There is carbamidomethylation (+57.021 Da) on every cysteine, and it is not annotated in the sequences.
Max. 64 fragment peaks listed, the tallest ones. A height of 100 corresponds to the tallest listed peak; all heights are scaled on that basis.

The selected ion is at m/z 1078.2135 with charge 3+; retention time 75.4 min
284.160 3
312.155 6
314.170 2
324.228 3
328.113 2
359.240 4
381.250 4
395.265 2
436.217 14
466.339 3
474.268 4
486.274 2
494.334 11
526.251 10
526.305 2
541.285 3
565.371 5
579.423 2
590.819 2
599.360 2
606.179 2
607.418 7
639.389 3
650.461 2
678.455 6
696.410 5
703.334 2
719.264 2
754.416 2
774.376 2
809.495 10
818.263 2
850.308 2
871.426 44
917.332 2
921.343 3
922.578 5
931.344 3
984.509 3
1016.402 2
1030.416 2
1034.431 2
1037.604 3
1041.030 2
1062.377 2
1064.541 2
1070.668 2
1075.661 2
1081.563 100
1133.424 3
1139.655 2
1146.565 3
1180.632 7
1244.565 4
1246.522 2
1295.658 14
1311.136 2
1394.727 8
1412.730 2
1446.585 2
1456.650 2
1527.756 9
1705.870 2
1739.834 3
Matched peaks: y3 at 359.240 | y4 at 474.268 | y6 at 703.334 | y7 at 774.376 | y8 at 871.426 | y8^2+ at 436.217 | y9 at 984.509 | y10 at 1081.563 | y10^2+ at 541.285 | y11 at 1180.632 | y11^2+ at 590.819 | y12 at 1295.658 | y13 at 1394.727 | y16 at 1705.870 | b4 at 381.250 | b5 at 494.334 | b6 at 607.418 | b7 at 678.455 | b8 at 809.495 | b9 at 922.578 | b10 at 1037.604 | b13 at 1412.730 | b14 at 1527.756 | b16 at 1739.834 | y10-NH3 at 1064.541 | a5 at 466.339 | a6 at 579.423 | a7 at 650.461 | PDV internal at 312.155 | DVV internal at 314.170 | IPI internal at 324.228 | DPD internal at 328.113 | PIIA internal at 395.265 | PDVVD internal at 526.251 | PIIAM internal at 526.305 | PIIAML internal at 639.389
Peptide call: LGIPIIAMLDTNCDPDVVDVPIPANDDAIR, probability 99%
Chemical formula: C140H230N36O47S2
Mass error: +1.0 ppm
Cleavages seen: 20 of 29
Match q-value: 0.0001
Organism: Synechocystis sp.
Observed mass: 3231.619 Da
Residues whose order the peaks leave open: L1-P4, T11-C13, P15-D16, N25-D26, A28-R30

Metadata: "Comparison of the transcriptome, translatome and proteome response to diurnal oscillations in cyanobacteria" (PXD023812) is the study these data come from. The sample material stems from Synechocystis sp. PCC 6803 substr. GT-I. Conditions of this sample: strain: PCC 6803 substrain GT-I; material: cells; medium: BG-11; setting: turbidostat photobioreactor, artificial day-night light regime, 7% CO2. Protease used: trypsin. Spectra from Q Exactive HF, fragmentation method HCD.